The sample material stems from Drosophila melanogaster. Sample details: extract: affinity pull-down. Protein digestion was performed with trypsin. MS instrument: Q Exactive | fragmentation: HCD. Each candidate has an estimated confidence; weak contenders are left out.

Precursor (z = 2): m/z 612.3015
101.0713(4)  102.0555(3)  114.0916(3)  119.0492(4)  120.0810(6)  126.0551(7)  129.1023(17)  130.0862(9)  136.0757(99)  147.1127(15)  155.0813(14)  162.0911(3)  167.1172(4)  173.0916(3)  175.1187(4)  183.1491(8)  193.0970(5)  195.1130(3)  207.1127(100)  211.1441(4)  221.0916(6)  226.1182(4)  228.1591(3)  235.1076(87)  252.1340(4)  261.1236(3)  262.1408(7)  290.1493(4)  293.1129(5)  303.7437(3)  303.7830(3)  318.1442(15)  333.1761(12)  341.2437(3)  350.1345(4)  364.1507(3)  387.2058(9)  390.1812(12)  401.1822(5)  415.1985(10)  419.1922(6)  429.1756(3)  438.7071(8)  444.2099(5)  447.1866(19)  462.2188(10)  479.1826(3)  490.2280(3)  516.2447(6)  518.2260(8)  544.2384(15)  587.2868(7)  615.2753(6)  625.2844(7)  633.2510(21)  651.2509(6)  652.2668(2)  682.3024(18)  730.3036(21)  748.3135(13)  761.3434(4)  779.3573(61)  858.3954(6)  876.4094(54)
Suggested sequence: YALPPGYEADK, 0.99
Precursor mass error: +1.2 ppm
Explained intensity: 83%
Source protein: Heat shock protein 23 (Hsp23, P02516)
Residues: 118-128
Protein's organism: Drosophila melanogaster
Measured neutral mass: 1222.588 Da
Peak assignments: [(147.1127, "y1"), (262.1408, "y2"), (333.1761, "y3"), (462.2188, "y4"), (625.2844, "y5"), (682.3024, "y6"), (779.3573, "y7"), (390.1812, "y7++"), (876.4094, "y8"), (438.7071, "y8++"), (235.1076, "b2"), (129.1023, "y1-H2O"), (130.0862, "y1-NH3"), (444.2099, "y4-H2O"), (761.3434, "y7-H2O"), (858.3954, "y8-H2O"), (207.1127, "a2"), (155.0813, "int. PG"), (167.1172, "int. PP-CO"), (183.1491, "int. LP-CO"), (193.0970, "int. GY-CO"), (195.1130, "int. PP"), (211.1441, "int. LP"), (221.0916, "int. GY"), (252.1340, "int. PPG"), (293.1129, "int. YE"), (318.1442, "int. PGY"), (350.1345, "int. GYE"), (364.1507, "int. YEA"), (415.1985, "int. PPGY"), (447.1866, "int. PGYE"), (518.2260, "int. PGYEA"), (544.2384, "int. PPGYE"), (615.2753, "int. PPGYEA"), (633.2510, "int. PGYEAD"), (102.0555, "E immonium"), (136.0757, "Y immonium")]